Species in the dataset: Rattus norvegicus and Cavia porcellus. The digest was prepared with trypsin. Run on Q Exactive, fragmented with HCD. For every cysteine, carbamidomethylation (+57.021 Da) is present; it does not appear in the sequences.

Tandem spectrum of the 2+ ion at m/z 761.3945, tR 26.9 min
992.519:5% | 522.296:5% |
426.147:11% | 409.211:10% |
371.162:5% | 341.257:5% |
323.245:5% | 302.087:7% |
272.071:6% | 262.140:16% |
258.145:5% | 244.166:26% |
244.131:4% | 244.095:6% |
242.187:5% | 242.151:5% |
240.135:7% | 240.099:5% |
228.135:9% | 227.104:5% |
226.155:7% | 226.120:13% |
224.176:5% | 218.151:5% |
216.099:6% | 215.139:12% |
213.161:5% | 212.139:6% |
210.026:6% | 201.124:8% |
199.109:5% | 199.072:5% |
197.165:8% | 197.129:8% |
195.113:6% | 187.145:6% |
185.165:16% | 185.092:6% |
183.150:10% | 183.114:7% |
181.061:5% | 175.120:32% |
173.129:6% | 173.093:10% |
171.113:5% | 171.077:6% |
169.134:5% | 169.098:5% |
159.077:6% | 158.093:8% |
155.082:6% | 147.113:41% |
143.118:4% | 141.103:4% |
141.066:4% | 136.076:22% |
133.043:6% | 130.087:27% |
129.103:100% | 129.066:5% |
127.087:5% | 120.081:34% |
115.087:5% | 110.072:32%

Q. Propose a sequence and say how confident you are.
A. KLVQQNCELFDK [very strong]

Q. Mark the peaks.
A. 129.103: y1-18, 147.113: y1, 120.081: immonium F, 130.087: y1-17, 262.140: y2, 409.211: y3, 133.043: immonium C(cam), 522.296: y4, 242.187: b2, 224.176: b2-18, 341.257: b3, 323.245: b3-18, 244.131: y2-18

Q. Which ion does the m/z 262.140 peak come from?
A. It is y2 at m/z 262.140: the last 2 residues (DK), charge 1+.